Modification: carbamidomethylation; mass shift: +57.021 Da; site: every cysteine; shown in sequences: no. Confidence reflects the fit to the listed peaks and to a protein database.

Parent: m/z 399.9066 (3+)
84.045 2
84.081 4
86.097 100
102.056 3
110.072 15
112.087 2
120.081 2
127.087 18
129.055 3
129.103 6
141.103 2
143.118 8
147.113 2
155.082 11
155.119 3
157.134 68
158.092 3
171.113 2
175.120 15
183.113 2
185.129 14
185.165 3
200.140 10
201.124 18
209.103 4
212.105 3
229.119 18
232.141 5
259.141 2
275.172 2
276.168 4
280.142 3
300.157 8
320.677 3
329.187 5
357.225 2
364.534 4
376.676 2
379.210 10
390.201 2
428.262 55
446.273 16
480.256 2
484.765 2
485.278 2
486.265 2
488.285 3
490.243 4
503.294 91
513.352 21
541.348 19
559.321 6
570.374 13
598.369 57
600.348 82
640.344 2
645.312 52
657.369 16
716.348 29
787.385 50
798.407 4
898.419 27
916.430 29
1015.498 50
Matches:
#1 RISALGPGGLTR 0.99
Modifications: none
Monoisotopic mass: 1196.6990 Da
Precursor mass error: -0.8 ppm
Explained intensity: 64%
Cleavages seen: 8 of 11
Order not shown by the fragments: R1-S3, G9-L10
Annotation:
84.045 2 ?
84.081 4 ?
86.097 100 L/I immonium
102.056 3 ?
110.072 15 ?
112.087 2 R-17 immonium
120.081 2 ?
127.087 18 b2-17^2
129.055 3 ?
129.103 6 ?
141.103 2 ?
143.118 8 int LG-28
147.113 2 ?
155.082 11 int GP
155.119 3 ?
157.134 68 int AL-28
158.092 3 y1-17
171.113 2 int LG
175.120 15 y1
183.113 2 int IS-18
185.129 14 int AL
185.165 3 ?
200.140 10 ?
201.124 18 int IS
209.103 4 ?
212.105 3 int GPG
229.119 18 ?
232.141 5 ?
259.141 2 y2-17
275.172 2 ?
276.168 4 y2
280.142 3 ?
300.157 8 ?
320.677 3 y7-17^2
329.187 5 y7^2
357.225 2 b3
364.534 4 ?
376.676 2 ?
379.210 10 ?
390.201 2 ?
428.262 55 b4
446.273 16 y4
480.256 2 ?
484.765 2 ?
485.278 2 ?
486.265 2 y5-17
488.285 3 ?
490.243 4 ?
503.294 91 y5
513.352 21 a5
541.348 19 b5
559.321 6 ?
570.374 13 a6
598.369 57 b6
600.348 82 y6
640.344 2 y7-17
645.312 52 ?
657.369 16 y7
716.348 29 ?
787.385 50 ?
798.407 4 ?
898.419 27 ?
916.430 29 ?
1015.498 50 ?

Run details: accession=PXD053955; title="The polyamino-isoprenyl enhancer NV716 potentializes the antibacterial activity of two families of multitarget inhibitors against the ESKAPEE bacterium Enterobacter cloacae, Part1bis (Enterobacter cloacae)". The sample under study is from Enterobacter cloacae. Conditions of this sample: strain: ATCC 23355; material: cell lysate; extract: streptavidin enrichment of click-labelled proteins. Protein digestion was performed with trypsin. These spectra were measured on Q Exactive Plus. The peak lists were processed by MaxQuant, which moves fragments of known charge to their 1+ m/z.